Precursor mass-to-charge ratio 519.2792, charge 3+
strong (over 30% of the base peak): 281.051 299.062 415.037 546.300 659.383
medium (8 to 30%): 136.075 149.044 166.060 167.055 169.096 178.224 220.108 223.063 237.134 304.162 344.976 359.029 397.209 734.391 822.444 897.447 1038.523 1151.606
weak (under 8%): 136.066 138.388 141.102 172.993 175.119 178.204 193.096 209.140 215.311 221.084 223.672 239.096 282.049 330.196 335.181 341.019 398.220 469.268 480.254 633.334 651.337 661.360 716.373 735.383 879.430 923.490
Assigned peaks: 136.08 [imm. Y], 175.12 [y1+], 209.14 [a2+], 237.13 [b2+], 304.16 [y2+], 330.20 [y4++], 397.21 [int. PALD], 546.30 [y3+], 633.33 [b6+], 651.34 [y10-H2O++], 659.38 [y4+], 716.37 [b7-H2O+], 734.39 [b7+], 822.44 [y5+], 879.43 [b8-H2O+], 897.45 [b8+], 923.49 [y6+], 1038.52 [y7+], 1151.61 [y8+]
Putative peptide: VHPALDTYIK[+114.0429]ER - very high, 99%
PTMs: a diglycine remnant of ubiquitin on K10; Formula: C69H110N20O21; Calculated mass: 1554.8154 Da; Precursor error: +0.2 ppm; Bonds covered: 9 of 11; Protein match: Testis-expressed protein 264 (TEX264, Q9Y6I9); Species: Homo sapiens; Measured neutral mass: 1554.816 Da; Order not fixed by the main ion series: V1-H2, P3-A4

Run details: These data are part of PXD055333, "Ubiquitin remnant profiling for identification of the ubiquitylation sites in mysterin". organism=Homo sapiens. The sample: strain: HEK293T; material: cells; genotype: mysterin wild type overexpression; extract: K-ε-GG ubiquitin remnant peptide enrichment. Digestion: trypsin. MS/MS on Orbitrap Fusion Lumos, fragmentation by HCD.